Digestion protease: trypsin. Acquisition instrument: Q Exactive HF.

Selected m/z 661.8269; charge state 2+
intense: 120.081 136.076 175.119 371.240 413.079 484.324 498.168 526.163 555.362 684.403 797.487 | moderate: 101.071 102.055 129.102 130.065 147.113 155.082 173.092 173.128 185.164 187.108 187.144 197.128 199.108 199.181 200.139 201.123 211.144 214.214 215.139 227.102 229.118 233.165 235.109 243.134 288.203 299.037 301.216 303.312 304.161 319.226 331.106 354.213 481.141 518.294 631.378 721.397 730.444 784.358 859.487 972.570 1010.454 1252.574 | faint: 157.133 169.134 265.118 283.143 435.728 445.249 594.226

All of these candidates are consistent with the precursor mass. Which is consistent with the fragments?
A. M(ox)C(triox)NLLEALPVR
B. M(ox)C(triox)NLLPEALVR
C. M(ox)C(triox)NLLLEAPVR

The answer is A. Ion types: b and y; matched: 9 for A, 6 for B and 7 for C.

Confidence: 90%
Explained peaks: 175.119 = y1, 371.240 = y3, 484.324 = y4, 555.362 = y5, 684.403 = y6, 797.487 = y7, 299.037 = b2, 413.079 = b3, 526.163 = b4, 354.213 = y3-17, 498.168 = a4, 169.134 = PV-28 internal, 197.128 = PV internal, 211.144 = LP internal, 215.139 = LE-28 internal, 243.134 = LE internal, 102.055 = imm(E)